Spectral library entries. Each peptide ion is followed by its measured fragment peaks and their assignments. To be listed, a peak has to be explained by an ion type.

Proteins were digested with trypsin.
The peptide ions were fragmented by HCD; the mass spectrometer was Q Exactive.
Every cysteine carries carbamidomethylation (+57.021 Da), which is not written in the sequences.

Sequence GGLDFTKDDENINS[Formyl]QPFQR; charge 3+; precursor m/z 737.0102
<pre>
175.119 (20) <y1+>
200.139 (16) <a3+>
201.124 (12) <internal-LD-CO>
228.134 (17) <b3+>
229.118 (10) <internal-LD>
244.129 (8) <internal-KD>
274.153 (9) <y4++>
303.176 (8) <y2+>
343.161 (14) <b4+>
450.245 (8) <y3+>
462.233 (5) <a5+>
490.228 (12) <b5+>
530.273 (7) <y4-NH3+>
547.299 (89) <y4+>
596.759 (7) <b11++>
653.297 (6) <b12++>
658.333 (5) <y5-NH3+>
675.357 (16) <y5+>
772.376 (6) <y6-H2O+>
790.383 (50) <y6+>
816.391 (6) <b8-H2O+>
860.402 (9) <y14++>
887.398 (16) <y7-NH3+>
904.425 (100) <y7+>
933.931 (5) <y15++>
949.424 (9) <b9+>
982.936 (5) <y16-NH3++>
991.448 (8) <y16++>
1017.506 (10) <y8+>
1078.469 (23) <b10+>
1192.510 (46) <b11+>
1305.587 (6) <b12+>
</pre>
Est. probability: 90%